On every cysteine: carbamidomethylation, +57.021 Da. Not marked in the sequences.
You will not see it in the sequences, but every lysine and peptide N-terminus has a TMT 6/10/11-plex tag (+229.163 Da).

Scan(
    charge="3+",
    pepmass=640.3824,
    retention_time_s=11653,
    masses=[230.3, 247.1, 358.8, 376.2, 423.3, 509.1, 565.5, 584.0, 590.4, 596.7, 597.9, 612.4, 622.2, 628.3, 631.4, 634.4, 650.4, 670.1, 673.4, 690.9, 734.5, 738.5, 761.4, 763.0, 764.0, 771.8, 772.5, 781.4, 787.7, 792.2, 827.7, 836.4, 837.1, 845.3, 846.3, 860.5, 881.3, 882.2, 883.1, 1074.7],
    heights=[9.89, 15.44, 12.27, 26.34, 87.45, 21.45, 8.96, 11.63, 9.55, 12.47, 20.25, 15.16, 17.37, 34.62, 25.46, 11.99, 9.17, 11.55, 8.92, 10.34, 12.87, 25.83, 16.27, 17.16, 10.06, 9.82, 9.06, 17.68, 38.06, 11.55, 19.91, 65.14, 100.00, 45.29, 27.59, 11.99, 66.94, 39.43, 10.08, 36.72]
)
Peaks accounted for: 423.3 y5++, 845.3 y5, 787.7 y12++, 1074.7 b8, 846.3 y5 isotope, 376.2 y1, 738.5 y11++, 761.4 b5, 358.8 y4++, 634.4 precursor-H2O+++, 860.5 b6, 772.5 b12++
Best match: DVFGIVVDEAIRK - 99%
Mods: only the fixed ones
Molecular formula: C82[13C]8H149N19[15N]2O24
Precursor error: -2.1 ppm
Backbone bonds with an ion: 7 of 12
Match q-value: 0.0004
Precursor neutral mass: 1918.125 Da
Order not fixed by the main ion series: F3-I5, V7-D8, A10-R12

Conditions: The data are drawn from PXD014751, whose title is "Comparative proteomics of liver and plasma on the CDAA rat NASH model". The biological source of the sample is Rattus norvegicus. Recorded for this sample: strain: Han Wistar (RjHan:WI); time: 12 weeks on diet; diet: CDAA and CSAA animals mixed in one TMT plex. The digestion used trypsin. MS2 spectra: CID, acquired on Orbitrap Fusion Lumos. Low-resolution MS/MS; allow 0.5 m/z on fragment masses.